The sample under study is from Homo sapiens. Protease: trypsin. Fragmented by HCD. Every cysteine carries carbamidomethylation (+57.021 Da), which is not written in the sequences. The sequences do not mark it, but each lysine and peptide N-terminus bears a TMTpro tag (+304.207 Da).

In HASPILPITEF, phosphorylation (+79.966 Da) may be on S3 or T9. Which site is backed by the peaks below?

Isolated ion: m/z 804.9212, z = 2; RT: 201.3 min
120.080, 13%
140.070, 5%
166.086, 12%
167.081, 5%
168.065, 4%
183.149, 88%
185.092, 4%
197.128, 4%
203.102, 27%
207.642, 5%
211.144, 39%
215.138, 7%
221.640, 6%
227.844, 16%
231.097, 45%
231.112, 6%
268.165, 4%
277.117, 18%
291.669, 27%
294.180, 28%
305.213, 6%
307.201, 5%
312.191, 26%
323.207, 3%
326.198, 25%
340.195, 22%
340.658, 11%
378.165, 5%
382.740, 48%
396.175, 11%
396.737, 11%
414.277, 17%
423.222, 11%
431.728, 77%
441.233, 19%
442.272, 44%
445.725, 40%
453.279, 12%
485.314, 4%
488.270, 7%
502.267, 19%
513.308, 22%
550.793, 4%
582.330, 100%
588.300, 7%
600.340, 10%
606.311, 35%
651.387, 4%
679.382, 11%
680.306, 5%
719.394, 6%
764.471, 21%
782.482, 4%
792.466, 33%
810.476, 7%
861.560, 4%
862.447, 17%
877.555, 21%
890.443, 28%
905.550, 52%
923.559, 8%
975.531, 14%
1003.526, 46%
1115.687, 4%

S3 is the modified position, so the peptide reads HAS[+79.9663]PILPITEF. Ion evidence (b5++ at 445.725, y5 at 606.311 and b6 at 1003.526) fits S3, not T9.

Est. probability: 99%
Fragment assignments: 166.086 is y1, 396.175 is y3, 606.311 is y5, 719.394 is y6, 442.272 is b1, 513.308 is b2, 680.306 is b3, 890.443 is b5, 445.725 is b5++, 1003.526 is b6, 502.267 is b6++, 550.793 is b7++, 277.117 is y2-H2O, 378.165 is y3-H2O, 588.300 is y5-H2O, 582.330 is b3-H3PO4, 679.382 is b4-H3PO4, 792.466 is b5-H3PO4, 396.737 is b5-H3PO4++, 905.550 is b6-H3PO4, 453.279 is b6-H3PO4++, 1115.687 is b8-H3PO4, 414.277 is a1, 485.314 is a2, 862.447 is a5, 975.531 is a6, 183.149 is internal-PI-CO, 197.128 is internal-IT-H2O, 203.102 is internal-TE-CO, 211.144 is internal-PI, 215.138 is internal-IT, 231.097 is internal-TE, 294.180 is internal-PIT-H2O, 312.191 is internal-PIT, 441.233 is internal-PITE, 120.080 is imm(F), 305.213 is tag ion